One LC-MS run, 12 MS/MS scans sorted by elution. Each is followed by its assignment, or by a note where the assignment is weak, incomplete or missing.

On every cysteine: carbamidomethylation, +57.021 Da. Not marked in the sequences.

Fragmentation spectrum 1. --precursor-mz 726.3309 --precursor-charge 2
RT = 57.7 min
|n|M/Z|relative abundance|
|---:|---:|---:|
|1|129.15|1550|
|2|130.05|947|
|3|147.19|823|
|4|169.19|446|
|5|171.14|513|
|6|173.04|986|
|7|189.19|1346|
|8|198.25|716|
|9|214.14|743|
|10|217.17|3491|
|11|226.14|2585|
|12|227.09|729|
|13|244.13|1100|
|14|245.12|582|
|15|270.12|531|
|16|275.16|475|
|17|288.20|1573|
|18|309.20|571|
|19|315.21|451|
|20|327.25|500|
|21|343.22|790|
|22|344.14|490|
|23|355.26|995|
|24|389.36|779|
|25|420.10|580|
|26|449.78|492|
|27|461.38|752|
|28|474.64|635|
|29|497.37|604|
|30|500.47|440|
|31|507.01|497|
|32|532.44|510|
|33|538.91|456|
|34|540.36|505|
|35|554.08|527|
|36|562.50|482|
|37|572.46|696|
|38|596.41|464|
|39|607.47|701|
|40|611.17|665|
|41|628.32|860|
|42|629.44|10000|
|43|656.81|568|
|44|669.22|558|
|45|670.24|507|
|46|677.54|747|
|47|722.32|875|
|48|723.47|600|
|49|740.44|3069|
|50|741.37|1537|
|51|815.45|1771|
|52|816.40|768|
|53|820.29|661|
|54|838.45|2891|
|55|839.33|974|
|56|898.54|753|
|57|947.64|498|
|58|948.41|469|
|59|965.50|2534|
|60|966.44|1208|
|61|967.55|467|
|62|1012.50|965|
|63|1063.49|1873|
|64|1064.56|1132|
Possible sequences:
- SEATPQPATSAS(ph)PK - 60%
- SEATPQPATS(ph)ASPK - 20%
- SEATPQPAT(ph)SASPK - 20%
Taxon: Saccharomyces cerevisiae
Measured neutral mass: 1450.647 Da
Assigned peaks for the leading candidate:
* 147.19 = y1
* 244.13 = y2
* 741.37 = y7
* 838.45 = y8
* 1063.49 = y10
* 532.44 = y10^2
* 217.17 = b2
* 288.20 = b3
* 389.36 = b4
* 129.15 = y1-H2O
* 226.14 = y2-H2O
* 572.46 = y6-H3PO4
* 740.44 = y8-H3PO4
* 965.50 = y10-H3PO4
* 270.12 = b3-H2O
* 596.41 = b6-H2O
* 189.19 = a2
* 839.33 = y8 13C
* 1064.56 = y10 13C

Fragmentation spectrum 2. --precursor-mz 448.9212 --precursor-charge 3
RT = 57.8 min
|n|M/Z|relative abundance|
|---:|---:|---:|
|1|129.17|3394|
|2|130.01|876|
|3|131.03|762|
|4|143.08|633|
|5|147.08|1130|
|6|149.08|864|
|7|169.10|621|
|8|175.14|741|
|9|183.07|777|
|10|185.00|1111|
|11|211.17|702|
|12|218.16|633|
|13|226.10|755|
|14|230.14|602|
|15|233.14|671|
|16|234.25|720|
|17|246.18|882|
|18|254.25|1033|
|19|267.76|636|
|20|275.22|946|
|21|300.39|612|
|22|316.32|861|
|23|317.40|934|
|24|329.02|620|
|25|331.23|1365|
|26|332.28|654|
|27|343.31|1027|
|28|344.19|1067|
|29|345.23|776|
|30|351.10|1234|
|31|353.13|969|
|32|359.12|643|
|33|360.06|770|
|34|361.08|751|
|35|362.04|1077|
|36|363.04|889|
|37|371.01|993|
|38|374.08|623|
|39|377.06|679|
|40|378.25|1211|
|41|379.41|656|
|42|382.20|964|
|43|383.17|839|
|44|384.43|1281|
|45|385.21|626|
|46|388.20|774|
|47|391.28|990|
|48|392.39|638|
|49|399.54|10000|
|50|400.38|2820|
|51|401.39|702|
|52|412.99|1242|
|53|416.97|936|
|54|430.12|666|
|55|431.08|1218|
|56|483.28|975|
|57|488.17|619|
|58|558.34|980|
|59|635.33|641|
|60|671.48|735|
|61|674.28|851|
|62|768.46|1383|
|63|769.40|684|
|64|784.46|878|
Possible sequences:
- GTIVATKVDEPSK - 99%
Molecular formula: C58H101N15O21
Intensity explained: 13%
Taxon: Saccharomyces cerevisiae
Measured neutral mass: 1343.742 Da
Assigned peaks:
* 147.08 = y1
* 234.25 = y2
* 331.23 = y3
* 674.28 = y6
* 371.01 = b4
* 671.48 = b7
* 129.17 = y1-H2O

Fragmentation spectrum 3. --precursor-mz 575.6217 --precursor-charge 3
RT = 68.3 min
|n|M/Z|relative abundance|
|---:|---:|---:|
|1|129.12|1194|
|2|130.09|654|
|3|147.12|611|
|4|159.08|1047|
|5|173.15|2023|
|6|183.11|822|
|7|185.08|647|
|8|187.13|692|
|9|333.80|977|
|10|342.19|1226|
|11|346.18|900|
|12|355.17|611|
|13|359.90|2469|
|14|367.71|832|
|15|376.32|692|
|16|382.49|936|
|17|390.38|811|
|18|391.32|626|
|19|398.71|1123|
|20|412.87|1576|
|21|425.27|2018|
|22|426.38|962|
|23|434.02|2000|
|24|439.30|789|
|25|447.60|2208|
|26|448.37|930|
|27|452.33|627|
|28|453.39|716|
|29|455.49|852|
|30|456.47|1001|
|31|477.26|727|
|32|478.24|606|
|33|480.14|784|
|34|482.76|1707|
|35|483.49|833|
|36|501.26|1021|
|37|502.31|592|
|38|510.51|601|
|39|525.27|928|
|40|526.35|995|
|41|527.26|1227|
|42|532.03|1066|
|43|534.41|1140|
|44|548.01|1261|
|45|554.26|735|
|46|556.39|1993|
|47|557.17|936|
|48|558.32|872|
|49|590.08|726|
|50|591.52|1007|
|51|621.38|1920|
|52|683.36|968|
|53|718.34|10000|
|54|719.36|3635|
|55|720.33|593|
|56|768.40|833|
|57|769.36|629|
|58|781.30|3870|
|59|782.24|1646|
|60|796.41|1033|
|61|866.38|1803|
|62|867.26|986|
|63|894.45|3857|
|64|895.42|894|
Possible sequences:
- GGRTAS(ph)GNIIPSSTGAAK - 55%
- GGRT(ph)ASGNIIPSSTGAAK - 45%
Measured neutral mass: 1723.843 Da
Assigned peaks for the leading candidate:
* 147.12 = y1
* 346.18 = y4
* 534.41 = y6
* 621.38 = y7
* 718.34 = y8
* 359.90 = y8^2
* 781.30 = b8
* 894.45 = b9
* 129.12 = y1-H2O
* 355.17 = b4-NH3
* 425.27 = b5-H2O
* 683.36 = b8-H3PO4
* 342.19 = b8-H3PO4^2
* 796.41 = b9-H3PO4
* 398.71 = b9-H3PO4^2
* 455.49 = b10-H3PO4^2
* 447.60 = b9^2 or y5
* 719.36 = y8 13C
* 782.24 = b8 13C
* 895.42 = b9 13C

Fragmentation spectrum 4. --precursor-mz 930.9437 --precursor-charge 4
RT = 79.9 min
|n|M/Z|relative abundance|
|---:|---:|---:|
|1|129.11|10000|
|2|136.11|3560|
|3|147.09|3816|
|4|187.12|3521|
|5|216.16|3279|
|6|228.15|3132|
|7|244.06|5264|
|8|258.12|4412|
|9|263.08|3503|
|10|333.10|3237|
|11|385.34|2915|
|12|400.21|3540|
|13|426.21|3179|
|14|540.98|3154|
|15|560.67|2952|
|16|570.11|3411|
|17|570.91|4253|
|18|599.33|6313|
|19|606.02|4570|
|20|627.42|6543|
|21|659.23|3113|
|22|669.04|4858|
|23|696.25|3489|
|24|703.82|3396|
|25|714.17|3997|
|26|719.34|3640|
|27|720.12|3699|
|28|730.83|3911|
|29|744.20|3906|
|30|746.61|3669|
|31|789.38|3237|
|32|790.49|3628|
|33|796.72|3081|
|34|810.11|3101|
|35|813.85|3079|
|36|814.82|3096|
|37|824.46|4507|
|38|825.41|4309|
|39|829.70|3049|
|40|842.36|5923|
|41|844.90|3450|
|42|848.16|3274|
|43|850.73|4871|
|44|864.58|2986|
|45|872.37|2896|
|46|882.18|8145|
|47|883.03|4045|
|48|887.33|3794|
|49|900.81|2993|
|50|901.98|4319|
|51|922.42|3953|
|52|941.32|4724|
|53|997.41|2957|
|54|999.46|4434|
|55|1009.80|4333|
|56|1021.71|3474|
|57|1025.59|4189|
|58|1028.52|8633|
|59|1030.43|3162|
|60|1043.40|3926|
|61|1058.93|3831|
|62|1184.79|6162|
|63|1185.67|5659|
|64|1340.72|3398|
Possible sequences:
- KVAAEQPSTLNAESIKGEDS(ph)GSADVQSVQDHESVK - 45%
- KVAAEQPSTLNAESIKGEDSGS(ph)ADVQSVQDHESVK - 25%
- KVAAEQPSTLNAES(ph)IKGEDSGSADVQSVQDHESVK - 10%
- KVAAEQPSTLNAESIKGEDSGSADVQS(ph)VQDHESVK - 5%
- anything else - 15%
Taxon: Saccharomyces cerevisiae
Measured neutral mass: 3719.746 Da
Assigned peaks for the leading candidate:
* 147.09 = y1
* 333.10 = y3
* 599.33 = y5
* 842.36 = y7
* 941.32 = y8
* 1028.52 = y9
* 228.15 = b2
* 627.42 = b6
* 1025.59 = b10
* 606.02 = b12^2
* 129.11 = y1-H2O
* 1184.79 = b24-H3PO4^2
* 714.17 = y6 or b14^2
* 997.41 = b29-H2O^3 or a10

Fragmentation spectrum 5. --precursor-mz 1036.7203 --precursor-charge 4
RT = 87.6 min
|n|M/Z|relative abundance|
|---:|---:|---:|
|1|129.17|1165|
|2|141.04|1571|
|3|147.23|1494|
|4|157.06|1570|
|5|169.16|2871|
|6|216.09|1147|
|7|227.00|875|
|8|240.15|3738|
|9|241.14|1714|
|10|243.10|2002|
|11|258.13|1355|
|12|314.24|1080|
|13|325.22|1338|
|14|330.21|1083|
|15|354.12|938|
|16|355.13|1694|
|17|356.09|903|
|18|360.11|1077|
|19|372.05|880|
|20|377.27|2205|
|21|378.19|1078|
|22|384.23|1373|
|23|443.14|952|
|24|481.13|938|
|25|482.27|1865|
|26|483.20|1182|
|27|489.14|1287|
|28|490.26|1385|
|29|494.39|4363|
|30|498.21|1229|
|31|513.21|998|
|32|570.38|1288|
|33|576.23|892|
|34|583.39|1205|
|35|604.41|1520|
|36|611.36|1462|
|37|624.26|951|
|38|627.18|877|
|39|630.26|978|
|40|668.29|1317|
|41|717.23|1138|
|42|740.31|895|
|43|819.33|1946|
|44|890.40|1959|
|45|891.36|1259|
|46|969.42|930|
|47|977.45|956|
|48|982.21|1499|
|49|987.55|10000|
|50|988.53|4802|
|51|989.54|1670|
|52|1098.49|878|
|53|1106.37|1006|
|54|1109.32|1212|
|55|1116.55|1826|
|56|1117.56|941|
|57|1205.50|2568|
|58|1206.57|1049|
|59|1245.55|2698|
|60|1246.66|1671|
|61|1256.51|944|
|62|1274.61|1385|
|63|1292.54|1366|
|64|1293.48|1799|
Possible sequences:
- DDEESKGESEVSPQEQNQEQGSEPAAIEEPASQNITEK - 90%
Molecular formula: C167H263N47O76
Intensity explained: 48%
Taxon: Saccharomyces cerevisiae
Measured neutral mass: 4142.852 Da
Assigned peaks:
* 147.23 = y1
* 377.27 = y3
* 490.26 = y4
* 604.41 = y5
* 819.33 = y7
* 987.55 = y9
* 494.39 = y9^2
* 1116.55 = y10
* 1245.55 = y11
* 360.11 = b3
* 489.14 = b4
* 576.23 = b5
* 977.45 = b9
* 1106.37 = b10
* 1205.50 = b11
* 1292.54 = b12
* 129.17 = y1-H2O
* 258.13 = y2-H2O
* 890.40 = b8 or y8
* 988.53 = y9 13C
* 1117.56 = y10 13C
* 1206.57 = b11 13C
* 1246.66 = y11 13C

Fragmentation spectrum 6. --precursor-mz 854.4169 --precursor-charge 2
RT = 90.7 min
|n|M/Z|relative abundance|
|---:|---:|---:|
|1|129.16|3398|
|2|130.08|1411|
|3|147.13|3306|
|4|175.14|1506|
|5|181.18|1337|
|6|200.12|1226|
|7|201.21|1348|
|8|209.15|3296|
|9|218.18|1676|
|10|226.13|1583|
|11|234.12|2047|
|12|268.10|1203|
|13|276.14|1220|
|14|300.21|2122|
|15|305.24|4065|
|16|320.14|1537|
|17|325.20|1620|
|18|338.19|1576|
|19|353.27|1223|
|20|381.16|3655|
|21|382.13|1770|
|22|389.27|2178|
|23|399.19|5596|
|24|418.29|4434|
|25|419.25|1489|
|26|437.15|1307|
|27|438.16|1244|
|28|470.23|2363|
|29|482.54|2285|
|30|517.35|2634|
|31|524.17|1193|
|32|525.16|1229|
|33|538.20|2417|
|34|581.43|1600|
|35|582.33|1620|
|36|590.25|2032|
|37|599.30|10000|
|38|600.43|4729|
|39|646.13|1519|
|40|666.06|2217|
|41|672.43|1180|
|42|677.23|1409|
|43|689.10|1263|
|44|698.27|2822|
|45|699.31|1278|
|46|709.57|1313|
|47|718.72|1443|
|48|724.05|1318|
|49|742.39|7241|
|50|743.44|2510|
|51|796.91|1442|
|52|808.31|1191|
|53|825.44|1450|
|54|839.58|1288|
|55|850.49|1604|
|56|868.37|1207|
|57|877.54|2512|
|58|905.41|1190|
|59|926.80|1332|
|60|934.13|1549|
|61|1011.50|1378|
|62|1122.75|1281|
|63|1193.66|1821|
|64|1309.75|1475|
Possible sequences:
- NFHAEVST(ph)PQVLSAK - 90%
- NFHAEVS(ph)TPQVLSAK - 10%
Molecular formula: C72H115N20O26P
Intensity explained: 52%
Taxon: Saccharomyces cerevisiae
Measured neutral mass: 1706.819 Da
Assigned peaks for the leading candidate:
* 147.13 = y1
* 218.18 = y2
* 305.24 = y3
* 418.29 = y4
* 517.35 = y5
* 742.39 = y7
* 1309.75 = y12
* 724.05 = y13^2
* 399.19 = b3
* 470.23 = b4
* 599.30 = b5
* 698.27 = b6
* 129.16 = y1-H2O
* 200.12 = y2-H2O
* 825.44 = y8-H3PO4
* 381.16 = b3-H2O
* 582.33 = b5-NH3
* 868.37 = b8-H3PO4
* 234.12 = a2
* 419.25 = y4 13C
* 600.43 = b5 13C
* 699.31 = b6 13C
* 743.44 = y7 13C

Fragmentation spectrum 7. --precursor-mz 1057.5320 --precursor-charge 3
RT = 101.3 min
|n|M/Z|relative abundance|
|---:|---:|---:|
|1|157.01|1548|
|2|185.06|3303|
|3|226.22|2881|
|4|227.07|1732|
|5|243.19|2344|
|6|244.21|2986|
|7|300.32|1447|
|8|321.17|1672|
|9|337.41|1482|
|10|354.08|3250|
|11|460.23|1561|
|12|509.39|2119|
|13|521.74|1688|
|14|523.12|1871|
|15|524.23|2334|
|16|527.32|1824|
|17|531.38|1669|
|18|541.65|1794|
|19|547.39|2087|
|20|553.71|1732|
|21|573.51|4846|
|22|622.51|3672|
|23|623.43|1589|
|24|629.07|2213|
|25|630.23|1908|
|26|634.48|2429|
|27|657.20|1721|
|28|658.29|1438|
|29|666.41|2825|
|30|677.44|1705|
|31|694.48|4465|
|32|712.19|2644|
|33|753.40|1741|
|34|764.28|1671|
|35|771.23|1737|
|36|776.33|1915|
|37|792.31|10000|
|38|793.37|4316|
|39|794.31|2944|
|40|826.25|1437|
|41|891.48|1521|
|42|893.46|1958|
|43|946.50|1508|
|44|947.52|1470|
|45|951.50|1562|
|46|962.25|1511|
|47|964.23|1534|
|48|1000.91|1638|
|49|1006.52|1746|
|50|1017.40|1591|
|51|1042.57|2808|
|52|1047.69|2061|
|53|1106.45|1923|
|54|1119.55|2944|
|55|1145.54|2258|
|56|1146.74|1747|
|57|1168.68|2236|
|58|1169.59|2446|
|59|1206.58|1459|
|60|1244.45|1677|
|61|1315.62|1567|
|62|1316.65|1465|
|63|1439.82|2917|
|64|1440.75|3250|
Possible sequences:
- RSS(ph)FAYPQQVAITTTPSSPNSSHVLLSSK - 60%
- RS(ph)SFAYPQQVAITTTPSSPNSSHVLLSSK - 40%
Taxon: Saccharomyces cerevisiae
Measured neutral mass: 3169.574 Da
Assigned peaks for the leading candidate:
* 321.17 = y3
* 547.39 = y5
* 1168.68 = y11
* 1439.82 = y14
* 771.23 = y15^2
* 964.23 = y19^2
* 244.21 = b2
* 792.31 = b6
* 1017.40 = b8
* 509.39 = b8^2
* 1145.54 = b9
* 573.51 = b9^2
* 1244.45 = b10
* 1315.62 = b11
* 226.22 = b2-H2O
* 531.38 = b5-H3PO4
* 694.48 = b6-H3PO4
* 524.23 = b9-H3PO4^2
* 460.23 = b4-H3PO4 or b8-H3PO4^2
* 793.37 = b6 13C
* 1146.74 = b9 13C
* 1316.65 = b11 13C
* 1440.75 = y14 13C

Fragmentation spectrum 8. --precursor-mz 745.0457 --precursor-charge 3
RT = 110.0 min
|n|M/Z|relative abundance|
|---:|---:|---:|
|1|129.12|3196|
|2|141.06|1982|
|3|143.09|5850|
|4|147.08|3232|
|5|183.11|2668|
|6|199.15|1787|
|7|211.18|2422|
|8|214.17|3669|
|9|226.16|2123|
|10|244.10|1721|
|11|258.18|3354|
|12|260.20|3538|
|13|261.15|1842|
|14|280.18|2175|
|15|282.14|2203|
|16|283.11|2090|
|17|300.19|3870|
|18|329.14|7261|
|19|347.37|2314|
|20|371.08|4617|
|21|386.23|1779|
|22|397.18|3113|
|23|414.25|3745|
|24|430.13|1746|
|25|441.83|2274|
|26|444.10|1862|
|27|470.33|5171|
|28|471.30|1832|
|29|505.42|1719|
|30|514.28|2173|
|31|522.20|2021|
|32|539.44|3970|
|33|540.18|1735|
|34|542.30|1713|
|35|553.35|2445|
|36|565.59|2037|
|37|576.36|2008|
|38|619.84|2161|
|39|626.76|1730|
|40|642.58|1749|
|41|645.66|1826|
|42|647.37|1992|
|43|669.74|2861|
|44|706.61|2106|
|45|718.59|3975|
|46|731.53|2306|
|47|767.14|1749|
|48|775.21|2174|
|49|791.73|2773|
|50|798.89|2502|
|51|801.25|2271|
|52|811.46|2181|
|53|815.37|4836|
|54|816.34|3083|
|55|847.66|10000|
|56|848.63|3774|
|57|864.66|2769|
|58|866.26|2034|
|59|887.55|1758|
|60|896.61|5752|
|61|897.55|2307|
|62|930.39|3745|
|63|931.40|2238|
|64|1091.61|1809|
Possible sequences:
- AAADLPPSM(ox)IQMEPKS(ph)PILK - 95%
Molecular formula: C95H162N23O32PS2
Intensity explained: 32%
Taxon: Saccharomyces cerevisiae
Measured neutral mass: 2232.115 Da
Assigned peaks:
* 147.08 = y1
* 260.20 = y2
* 470.33 = y4
* 896.61 = y15^2
* 143.09 = b2
* 214.17 = b3
* 329.14 = b4
* 129.12 = y1-H2O
* 887.55 = y15-H2O^2
* 539.44 = b6 or y5-H3PO4
* 798.89 = b15^2 or y14-H3PO4^2
* 847.66 = y15-H3PO4^2 or y14^2
* 471.30 = y4 13C

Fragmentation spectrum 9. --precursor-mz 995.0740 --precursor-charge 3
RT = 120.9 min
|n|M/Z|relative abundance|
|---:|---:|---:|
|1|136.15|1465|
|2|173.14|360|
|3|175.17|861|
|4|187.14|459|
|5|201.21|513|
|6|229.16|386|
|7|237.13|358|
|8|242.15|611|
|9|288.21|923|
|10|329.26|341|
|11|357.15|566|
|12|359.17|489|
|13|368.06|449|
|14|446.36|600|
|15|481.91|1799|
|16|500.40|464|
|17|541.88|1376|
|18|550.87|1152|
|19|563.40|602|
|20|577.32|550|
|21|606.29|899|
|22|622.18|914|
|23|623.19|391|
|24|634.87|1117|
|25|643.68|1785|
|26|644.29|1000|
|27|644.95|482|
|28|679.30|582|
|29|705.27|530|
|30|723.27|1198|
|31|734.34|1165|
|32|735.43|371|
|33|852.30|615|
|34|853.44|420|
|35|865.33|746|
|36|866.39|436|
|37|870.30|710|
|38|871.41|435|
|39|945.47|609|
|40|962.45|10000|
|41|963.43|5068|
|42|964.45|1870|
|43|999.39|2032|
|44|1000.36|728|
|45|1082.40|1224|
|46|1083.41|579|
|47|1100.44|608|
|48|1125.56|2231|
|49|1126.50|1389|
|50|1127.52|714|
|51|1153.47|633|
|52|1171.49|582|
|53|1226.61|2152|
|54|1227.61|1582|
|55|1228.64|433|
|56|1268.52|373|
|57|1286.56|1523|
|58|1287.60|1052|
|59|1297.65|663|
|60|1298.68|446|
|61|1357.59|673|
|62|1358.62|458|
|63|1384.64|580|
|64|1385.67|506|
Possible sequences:
- (ac)-S(ph)DEEHTFETADAGSSATYPMQCSALR - 65%
- (ac)-SDEEHT(ph)FETADAGSSATYPMQCSALR - 30%
Taxon: Saccharomyces cerevisiae
Measured neutral mass: 2982.200 Da
Assigned peaks for the leading candidate:
* 175.17 = y1
* 288.21 = y2
* 359.17 = y3
* 446.36 = y4
* 606.29 = y5
* 734.34 = y6
* 865.33 = y7
* 481.91 = y8^2
* 1125.56 = y9
* 563.40 = y9^2
* 1226.61 = y10
* 1297.65 = y11
* 1384.64 = y12
* 1082.40 = y20^2
* 945.47 = y8-NH3
* 622.18 = b5-H3PO4
* 723.27 = b6-H3PO4
* 999.39 = b8-H3PO4
* 500.40 = b8-H3PO4^2
* 1100.44 = b9-H3PO4
* 550.87 = b9-H3PO4^2
* 1171.49 = b10-H3PO4
* 1286.56 = b11-H3PO4
* 643.68 = b11-H3PO4^2
* 1357.59 = b12-H3PO4
* 679.30 = b12-H3PO4^2
* 136.15 = imm Y
* 623.19 = b5-H3PO4 13C
* 735.43 = y6 13C
* 866.39 = y7 13C
* 1000.36 = b8-H3PO4 13C
* 1126.50 = y9 13C
* 1227.61 = y10 13C
* 1287.60 = b11-H3PO4 13C
* 1298.68 = y11 13C
* 1358.62 = b12-H3PO4 13C
* 1385.67 = y12 13C

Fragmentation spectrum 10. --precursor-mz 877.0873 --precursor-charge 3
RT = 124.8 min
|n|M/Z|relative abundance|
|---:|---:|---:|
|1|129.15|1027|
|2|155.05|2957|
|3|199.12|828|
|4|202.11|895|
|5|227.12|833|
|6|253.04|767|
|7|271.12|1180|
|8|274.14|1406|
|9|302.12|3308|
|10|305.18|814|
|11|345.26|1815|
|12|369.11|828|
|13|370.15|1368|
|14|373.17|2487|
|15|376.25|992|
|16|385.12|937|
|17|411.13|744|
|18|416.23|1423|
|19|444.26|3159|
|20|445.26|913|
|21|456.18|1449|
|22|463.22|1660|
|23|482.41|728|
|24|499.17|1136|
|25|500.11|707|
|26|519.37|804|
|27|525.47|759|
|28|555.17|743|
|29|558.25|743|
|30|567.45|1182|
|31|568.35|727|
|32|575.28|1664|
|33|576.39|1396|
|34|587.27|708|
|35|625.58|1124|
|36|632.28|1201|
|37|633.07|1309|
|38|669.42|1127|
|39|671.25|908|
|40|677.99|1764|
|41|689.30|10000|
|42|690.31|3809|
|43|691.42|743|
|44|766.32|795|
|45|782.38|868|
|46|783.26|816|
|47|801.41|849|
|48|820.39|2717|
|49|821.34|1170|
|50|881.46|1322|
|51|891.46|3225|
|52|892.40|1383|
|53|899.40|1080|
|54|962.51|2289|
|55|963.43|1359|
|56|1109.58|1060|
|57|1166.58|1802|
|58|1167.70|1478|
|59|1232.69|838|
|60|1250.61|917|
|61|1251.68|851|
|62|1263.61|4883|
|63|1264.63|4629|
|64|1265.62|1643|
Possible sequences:
- NSS(ph)VGKIDLGDTVPGFAAMPESAASK - 85%
- NS(ph)SVGKIDLGDTVPGFAAMPESAASK - 10%
Molecular formula: C109H178N29O42PS
Intensity explained: 57%
Taxon: Saccharomyces cerevisiae
Measured neutral mass: 2628.240 Da
Assigned peaks for the leading candidate:
* 305.18 = y3
* 376.25 = y4
* 463.22 = y5
* 689.30 = y7
* 345.26 = y7^2
* 820.39 = y8
* 891.46 = y9
* 962.51 = y10
* 1109.58 = y11
* 1166.58 = y12
* 1263.61 = y13
* 632.28 = y13^2
* 202.11 = b2
* 369.11 = b3
* 766.32 = b7
* 881.46 = b8
* 129.15 = y1-H2O
* 575.28 = y6-NH3
* 271.12 = b3-H3PO4
* 370.15 = b4-H3PO4
* 1250.61 = b12-NH3
* 690.31 = y7 13C
* 821.34 = y8 13C
* 892.40 = y9 13C
* 963.43 = y10 13C
* 1167.70 = y12 13C
* 1251.68 = b12-NH3 13C
* 1264.63 = y13 13C

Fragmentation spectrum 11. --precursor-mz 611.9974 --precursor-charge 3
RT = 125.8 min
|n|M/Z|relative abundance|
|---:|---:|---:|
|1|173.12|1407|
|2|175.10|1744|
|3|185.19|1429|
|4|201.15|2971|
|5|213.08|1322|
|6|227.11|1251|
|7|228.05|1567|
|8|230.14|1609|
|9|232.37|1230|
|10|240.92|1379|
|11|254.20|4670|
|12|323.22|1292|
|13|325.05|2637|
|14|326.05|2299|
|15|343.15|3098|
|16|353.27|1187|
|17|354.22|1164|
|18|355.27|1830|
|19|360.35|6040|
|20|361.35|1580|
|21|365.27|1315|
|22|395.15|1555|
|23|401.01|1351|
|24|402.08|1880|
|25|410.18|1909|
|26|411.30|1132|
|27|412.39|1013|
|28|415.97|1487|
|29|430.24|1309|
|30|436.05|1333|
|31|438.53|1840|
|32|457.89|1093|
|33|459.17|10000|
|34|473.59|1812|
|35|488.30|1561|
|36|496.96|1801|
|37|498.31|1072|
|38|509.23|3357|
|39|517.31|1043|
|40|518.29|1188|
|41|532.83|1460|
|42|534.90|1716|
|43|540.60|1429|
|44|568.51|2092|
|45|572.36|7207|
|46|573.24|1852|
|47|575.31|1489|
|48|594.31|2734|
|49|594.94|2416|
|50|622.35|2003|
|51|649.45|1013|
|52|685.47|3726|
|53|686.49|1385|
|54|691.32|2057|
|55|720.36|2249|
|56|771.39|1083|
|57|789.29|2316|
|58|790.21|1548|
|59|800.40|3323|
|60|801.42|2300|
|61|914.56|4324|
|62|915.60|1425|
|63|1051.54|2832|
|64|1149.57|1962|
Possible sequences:
- RPS(ph)SVLSLNDLLVGQR - 50%
- RPSS(ph)VLSLNDLLVGQR - 50%
Taxon: Saccharomyces cerevisiae
Measured neutral mass: 1832.970 Da
Assigned peaks for the leading candidate:
* 175.10 = y1
* 360.35 = y3
* 459.17 = y4
* 230.14 = y4^2
* 572.36 = y5
* 685.47 = y6
* 800.40 = y7
* 401.01 = y7^2
* 914.56 = y8
* 457.89 = y8^2
* 254.20 = b2
* 720.36 = b6
* 1149.57 = b10
* 575.31 = b10^2
* 323.22 = b3-H3PO4
* 410.18 = b4-H3PO4
* 622.35 = b6-H3PO4
* 355.27 = b7-H3PO4^2
* 1051.54 = b10-H3PO4
* 343.15 = y3-NH3 or y6^2
* 361.35 = y3 13C
* 573.24 = y5 13C
* 686.49 = y6 13C
* 915.60 = y8 13C

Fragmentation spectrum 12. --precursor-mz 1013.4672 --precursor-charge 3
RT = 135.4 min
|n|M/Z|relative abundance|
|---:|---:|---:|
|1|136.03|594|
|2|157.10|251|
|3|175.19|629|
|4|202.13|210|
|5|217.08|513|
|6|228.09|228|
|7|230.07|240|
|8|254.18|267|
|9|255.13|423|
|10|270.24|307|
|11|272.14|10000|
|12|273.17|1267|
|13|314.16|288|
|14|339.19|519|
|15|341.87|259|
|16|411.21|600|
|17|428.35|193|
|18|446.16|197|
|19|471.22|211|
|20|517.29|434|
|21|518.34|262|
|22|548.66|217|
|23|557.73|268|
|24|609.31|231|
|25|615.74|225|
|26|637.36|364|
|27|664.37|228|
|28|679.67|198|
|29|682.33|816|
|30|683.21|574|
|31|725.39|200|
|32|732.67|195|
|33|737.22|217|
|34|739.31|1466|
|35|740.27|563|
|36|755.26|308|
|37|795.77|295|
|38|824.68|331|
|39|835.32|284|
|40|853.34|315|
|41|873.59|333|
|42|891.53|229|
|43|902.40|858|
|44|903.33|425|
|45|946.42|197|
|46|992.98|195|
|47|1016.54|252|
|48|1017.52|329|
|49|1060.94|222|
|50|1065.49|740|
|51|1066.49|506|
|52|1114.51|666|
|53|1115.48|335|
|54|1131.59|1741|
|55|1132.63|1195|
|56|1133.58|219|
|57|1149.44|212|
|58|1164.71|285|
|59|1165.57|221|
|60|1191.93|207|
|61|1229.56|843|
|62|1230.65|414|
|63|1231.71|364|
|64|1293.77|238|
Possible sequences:
- RLS(ph)SLSEFNDPFSNAEVYYGPPTDPR - 75%
- RLSS(ph)LSEFNDPFSNAEVYYGPPTDPR - 20%
Taxon: Saccharomyces cerevisiae
Measured neutral mass: 3037.380 Da
Assigned peaks for the leading candidate:
* 175.19 = y1
* 272.14 = y2
* 682.33 = y6
* 739.31 = y7
* 902.40 = y8
* 1065.49 = y9
* 637.36 = b5
* 853.34 = b7
* 1114.51 = b9
* 557.73 = b9^2
* 1229.56 = b10
* 873.59 = b15^2
* 157.10 = y1-H2O
* 254.18 = y2-H2O
* 255.13 = y2-NH3
* 471.22 = y4-NH3
* 664.37 = y6-H2O
* 339.19 = b3-H3PO4
* 835.32 = b7-H2O
* 1016.54 = b9-H3PO4
* 1131.59 = b10-H3PO4
* 609.31 = a5
* 136.03 = imm Y
* 740.27 = y7 13C
* 903.33 = y8 13C
* 1066.49 = y9 13C
* 1115.48 = b9 13C
* 1132.63 = b10-H3PO4 13C
* 1230.65 = b10 13C

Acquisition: This sample is of Saccharomyces cerevisiae origin. Protease: trypsin. Mass spectrometer used: Orbitrap Fusion Lumos. Fragment m/z values are accurate only to about 0.5.